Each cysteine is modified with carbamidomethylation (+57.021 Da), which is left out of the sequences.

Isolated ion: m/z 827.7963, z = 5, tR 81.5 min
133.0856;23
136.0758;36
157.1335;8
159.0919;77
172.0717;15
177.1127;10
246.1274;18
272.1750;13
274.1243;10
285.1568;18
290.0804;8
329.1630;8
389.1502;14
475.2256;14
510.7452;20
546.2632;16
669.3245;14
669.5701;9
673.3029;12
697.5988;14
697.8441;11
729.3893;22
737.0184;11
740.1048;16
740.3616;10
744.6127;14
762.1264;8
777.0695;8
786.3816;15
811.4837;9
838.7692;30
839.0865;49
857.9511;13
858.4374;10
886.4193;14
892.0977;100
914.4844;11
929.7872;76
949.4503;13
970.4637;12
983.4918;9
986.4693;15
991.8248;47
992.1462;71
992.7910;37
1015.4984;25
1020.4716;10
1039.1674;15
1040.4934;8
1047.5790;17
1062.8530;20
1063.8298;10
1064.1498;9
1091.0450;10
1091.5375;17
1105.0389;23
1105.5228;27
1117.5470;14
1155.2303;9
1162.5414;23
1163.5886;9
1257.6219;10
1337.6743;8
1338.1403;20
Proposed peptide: NGICEVLYAAAWICGEFSEHLQEPHHTLEAMLRPR - 90%
Matched intensity: 51%
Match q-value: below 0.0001
Taxon: Homo sapiens
Measured neutral mass: 4133.945 Da
Labelled peaks:
imm. Y 136.08
imm. W 159.09
b2 172.07
int(IC-CO) 246.13
y2 272.18
int(IC) 274.12
b3 285.16
int(CE) 290.08
int(AAW) 329.16
int(CEV) 389.15
b6 673.30
y12 2+ 729.39
b7 786.38
y14 2+ 857.95
y22 3+ 892.10
y15 2+ 914.48
y23 3+ 929.79
b8 949.45
y24 3+ 991.82
y25 3+ 1015.50
b9 1020.47
y26 3+ 1039.17
y27 3+ 1062.85
y18 2+ 1091.05
b10 1091.54
b11 1162.54
y21 2+ 1257.62

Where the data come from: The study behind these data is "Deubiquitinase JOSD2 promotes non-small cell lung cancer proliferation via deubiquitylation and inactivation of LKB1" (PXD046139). The specimen is from Homo sapiens. Experimental condition: material: cell lysate affinity pull-down. Peptides were generated by digestion with trypsin. Fragmentation: HCD; instrument: Q Exactive Plus.